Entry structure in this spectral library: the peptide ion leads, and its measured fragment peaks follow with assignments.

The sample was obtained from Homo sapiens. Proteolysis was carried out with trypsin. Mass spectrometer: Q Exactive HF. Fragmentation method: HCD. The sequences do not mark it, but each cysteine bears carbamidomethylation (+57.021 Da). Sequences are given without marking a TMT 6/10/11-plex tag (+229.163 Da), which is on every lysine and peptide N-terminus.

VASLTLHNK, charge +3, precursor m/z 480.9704
110.072 <100%> [imm. H]
120.081 <14%>
156.077 <11%>
175.119 <7%>
230.170 <48%> [tag ion]
230.177 <21%>
248.187 <18%>
252.109 <4%> [int. HN]
314.192 <8%> [y3^2+]
329.238 <9%> [b1]
349.244 <5%>
376.276 <20%> [y1]
384.297 <15%>
400.276 <11%> [b2]
411.729 <5%>
448.738 <17%>
469.297 <5%> [b3-H2O]
473.292 <7%> [y2-NH3]
473.791 <11%>
487.308 <30%> [b3]
489.360 <6%>
490.319 <37%> [y2]
493.814 <4%>
507.811 <6%>
508.279 <6%>
509.328 <14%>
523.326 <6%>
532.294 <5%>
572.398 <6%> [a4]
577.857 <6%>
582.382 <6%> [b4-H2O]
591.317 <5%>
591.854 <4%>
600.393 <19%> [b4]
627.378 <10%> [y3]
645.378 <5%>
657.415 <8%>
683.430 <14%> [b5-H2O]
701.440 <20%> [b5]
742.351 <4%>
ID confidence: 99%

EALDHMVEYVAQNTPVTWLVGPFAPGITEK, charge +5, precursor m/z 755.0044
110.072 <22%> [imm. H]
120.081 <19%> [imm. F]
132.081 <8%>
136.076 <11%> [imm. Y]
155.082 <52%> [int. GP]
159.092 <40%> [imm. W]
169.134 <18%> [int. PV-CO]
197.129 <11%> [int. PV]
200.103 <9%> [int. AQ]
217.134 <20%> [int. PF-CO]
230.170 <24%> [tag ion]
245.129 <15%> [int. PF]
268.166 <10%> [int. PGI]
280.166 <22%> [int. TPV-H2O]
288.134 <11%> [int. TW]
298.176 <14%> [int. TPV]
302.150 <13%> [int. GPF]
376.276 <56%> [y1]
384.216 <10%>
398.214 <58%> [b5^2+]
437.266 <21%> [y6^2+]
463.734 <42%> [b6^2+]
505.319 <34%> [y2]
513.268 <33%> [b7^2+]
577.790 <100%> [b8^2+]
606.366 <78%> [y3]
645.324 <17%>
658.361 <46%> [b4]
659.321 <62%> [b9^2+]
708.855 <24%> [b10^2+]
719.450 <12%> [y4]
744.374 <16%> [b11^2+]
776.472 <26%> [y5]
795.420 <22%> [b5]
808.404 <9%> [b12^2+]
873.525 <77%> [y6]
926.461 <13%> [b6]
1025.528 <9%> [b7]
1154.572 <10%> [b8]
1416.703 <8%> [b10]
ID confidence: 99%

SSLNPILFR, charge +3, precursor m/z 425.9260
110.072 <41%>
116.071 <9%>
120.081 <45%> [imm. F]
149.060 <6%>
158.092 <16%> [y1-NH3]
175.119 <54%> [y1]
183.149 <46%> [int. PI-CO]
190.098 <11%>
193.123 <14%>
211.144 <21%> [int. PI]
230.170 <45%> [tag ion]
230.177 <10%>
233.165 <15%> [int. LF-CO]
248.181 <9%>
261.160 <8%> [int. LF]
289.207 <5%> [a1]
305.161 <22%> [y2-NH3]
317.202 <33%> [b1]
322.187 <17%> [y2]
324.228 <8%> [int. PIL]
363.203 <7%>
376.239 <33%> [a2]
376.275 <19%>
386.224 <16%> [b2-H2O]
400.235 <5%>
402.255 <17%>
404.234 <100%> [b2]
418.245 <9%> [y3-NH3]
435.271 <63%> [y3]
477.324 <12%>
489.323 <31%> [a3]
499.308 <6%> [b3-H2O]
515.340 <17%>
517.319 <45%> [b3]
534.345 <6%>
548.356 <29%> [y4]
586.341 <10%>
603.366 <13%> [a4]
631.361 <48%> [b4]
645.408 <36%> [y5]
ID confidence: 99%

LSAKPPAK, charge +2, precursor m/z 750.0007
110.072 <4%>
155.126 <4%>
173.150 <4%>
186.153 <4%>
188.160 <6%>
209.548 <6%>
230.170 <96%> [tag ion]
230.176 <4%>
313.243 <6%>
315.259 <10%> [a1]
343.254 <14%> [b1]
376.276 <14%> [y1]
429.794 <5%> [b4^2+]
430.286 <11%> [b2]
447.313 <6%> [y2]
473.329 <5%> [a3]
483.292 <3%>
484.293 <3%>
487.300 <5%>
488.339 <3%>
499.841 <3%> [y5^2+]
501.323 <11%> [b3]
516.334 <7%> [int. SAK]
518.350 <7%>
544.366 <23%> [y3]
578.876 <5%> [y7^2+]
623.408 <3%> [y4-H2O]
641.418 <100%> [y4]
700.456 <4%>
701.453 <5%>
703.465 <3%>
704.462 <7%>
830.586 <21%> [a4]
858.581 <39%> [b4]
998.676 <5%> [y5]
1156.746 <7%> [y7]
1340.867 <8%>
1341.866 <12%>
1343.876 <7%>
1344.874 <12%>
ID confidence: 99%

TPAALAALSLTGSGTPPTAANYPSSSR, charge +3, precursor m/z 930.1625
173.128 <8%> [int. LS-CO]
175.119 <13%> [y1]
201.123 <8%> [int. LS]
230.170 <25%> [tag ion]
230.177 <20%>
254.150 <16%>
296.160 <10%> [int. TPP]
301.214 <8%>
303.223 <9%> [a1]
331.218 <31%> [b1]
342.218 <58%>
377.737 <98%>
413.255 <39%>
481.349 <14%>
499.307 <16%> [b3]
504.308 <8%>
513.313 <9%>
516.241 <12%> [y5-NH3]
533.268 <50%> [y5]
552.278 <9%> [int. PPTAAN]
570.345 <90%> [b4]
575.778 <8%> [y11^2+]
624.304 <25%> [y12^2+]
655.435 <8%> [a5]
683.429 <87%> [b5]
696.331 <15%> [y6]
715.341 <9%>
754.466 <86%> [b6]
810.374 <15%> [y7]
817.413 <8%>
825.503 <100%> [b7]
881.411 <18%> [y8]
938.588 <24%> [b8]
952.449 <19%> [y9]
1007.609 <31%> [b9-H2O]
1025.619 <16%> [b9]
1053.496 <16%> [y10]
1150.549 <32%> [y11]
1230.581 <8%> [y12-NH3]
1247.602 <69%> [y12]
ID confidence: 99%

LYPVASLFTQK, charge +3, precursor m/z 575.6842
110.072 <3%>
119.082 <3%>
120.081 <53%> [imm. F]
136.076 <4%> [imm. Y]
159.092 <2%>
169.134 <4%>
173.129 <5%> [int. SL-CO]
176.107 <5%>
201.124 <4%> [int. SL]
221.129 <4%>
230.170 <39%> [tag ion]
230.176 <4%>
244.158 <3%> [y2-NH3^2+]
248.181 <4%>
264.155 <3%>
302.189 <13%>
315.259 <10%> [a1]
343.254 <33%> [b1]
351.723 <2%>
376.276 <42%> [y1]
478.323 <9%> [a2]
486.324 <4%> [y2-H2O]
487.308 <13%> [y2-NH3]
504.334 <27%> [y2]
506.318 <100%> [b2]
603.371 <7%> [b3]
605.382 <31%> [y3]
615.367 <4%>
674.444 <8%> [a4]
702.439 <29%> [b4]
734.440 <4%> [y4-H2O]
739.459 <7%>
745.481 <4%> [a5]
752.450 <14%> [y4]
773.476 <20%> [b5]
803.456 <4%>
832.513 <5%> [a6]
842.497 <26%> [b6-H2O]
860.508 <19%> [b6]
955.582 <2%> [b7-H2O]
ID confidence: 99%